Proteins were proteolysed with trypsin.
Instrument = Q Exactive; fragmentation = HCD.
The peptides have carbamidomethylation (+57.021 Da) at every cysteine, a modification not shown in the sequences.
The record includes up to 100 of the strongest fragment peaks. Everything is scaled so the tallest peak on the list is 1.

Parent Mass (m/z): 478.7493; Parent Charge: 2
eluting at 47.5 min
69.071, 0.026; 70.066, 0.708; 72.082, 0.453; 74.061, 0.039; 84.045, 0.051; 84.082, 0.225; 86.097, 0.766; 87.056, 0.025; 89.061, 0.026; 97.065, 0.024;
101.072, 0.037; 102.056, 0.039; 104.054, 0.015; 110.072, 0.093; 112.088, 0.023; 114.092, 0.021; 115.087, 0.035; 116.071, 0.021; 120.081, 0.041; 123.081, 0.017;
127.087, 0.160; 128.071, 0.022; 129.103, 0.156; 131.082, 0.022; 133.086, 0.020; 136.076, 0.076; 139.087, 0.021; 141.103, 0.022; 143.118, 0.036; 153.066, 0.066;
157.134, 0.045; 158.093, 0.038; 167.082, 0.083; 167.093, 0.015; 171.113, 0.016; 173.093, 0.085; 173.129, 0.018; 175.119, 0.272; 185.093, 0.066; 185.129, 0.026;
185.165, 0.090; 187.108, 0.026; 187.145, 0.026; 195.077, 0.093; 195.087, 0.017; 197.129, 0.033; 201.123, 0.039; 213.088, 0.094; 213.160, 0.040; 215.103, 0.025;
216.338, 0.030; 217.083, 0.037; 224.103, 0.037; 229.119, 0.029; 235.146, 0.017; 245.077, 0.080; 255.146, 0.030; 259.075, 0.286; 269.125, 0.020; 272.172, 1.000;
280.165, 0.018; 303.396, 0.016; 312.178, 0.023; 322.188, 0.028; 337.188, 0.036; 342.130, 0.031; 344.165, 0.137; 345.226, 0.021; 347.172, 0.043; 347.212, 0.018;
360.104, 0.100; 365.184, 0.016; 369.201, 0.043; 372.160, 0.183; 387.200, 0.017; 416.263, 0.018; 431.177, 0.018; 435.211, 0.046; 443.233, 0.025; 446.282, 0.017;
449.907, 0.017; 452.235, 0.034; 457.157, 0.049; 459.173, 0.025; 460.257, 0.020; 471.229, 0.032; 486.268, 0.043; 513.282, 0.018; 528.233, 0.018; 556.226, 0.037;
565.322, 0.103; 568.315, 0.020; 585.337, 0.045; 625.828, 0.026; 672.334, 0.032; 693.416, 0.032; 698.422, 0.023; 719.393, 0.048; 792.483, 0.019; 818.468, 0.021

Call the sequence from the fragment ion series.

Precursor neutral mass is 955.484 Da (m/z 478.7493, charge state 2+).

Start at 19.018 (water plus a proton) and follow the y series from the C-terminus:
y1 175.119: +156.101 = R
y2 272.172: +97.053 = P
y3 387.200: +115.028 = D
y4 486.268: +99.068 = V
y5 585.337: +99.069 = V
y6 698.422: +113.085 = L/I
Beyond the last y ion, up to the whole peptide (MH+): 258.07 = tentatively E + E

We read the b series from the N-terminus, starting from a proton (1.007):
b2 259.075: +258.068 = tentatively E + E
b3 372.160: +113.085 = L/I
b4 471.229: +99.069 = V

Result: {258.068}LVVDPR, incomplete where a mass is shown. L = Leu or Ile.

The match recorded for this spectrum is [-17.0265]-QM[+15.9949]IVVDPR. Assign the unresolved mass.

258.068: [-17.0265]-QM[+15.9949], 258.067 by calculation
The peptide's calculated mass is 955.480 Da.

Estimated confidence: secure, 99%
Ions assigned: 70.07 (immonium P); 72.08 (immonium V); 84.05 (a1+); 86.10 (immonium L/I); 101.07 (immonium Q); 104.05 (immonium M); 112.09 (immonium R-NH3); 158.09 (y1-NH3+); 175.12 (y1+); 185.09 (internal DP-CO); 185.17 (internal IV-CO); 187.11 (internal VD-CO); 195.08 (b2-CH4SO+); 213.09 (internal DP); 213.16 (internal IV); 215.10 (internal VD); 255.15 (y2-NH3+); 259.08 (b2+); 272.17 (y2+); 344.17 (a3+); 372.16 (b3+); 387.20 (y3+); 443.23 (a4+); 471.23 (b4+); 486.27 (y4+); 568.32 (y5-NH3+); 585.34 (y5+); 698.42 (y6+)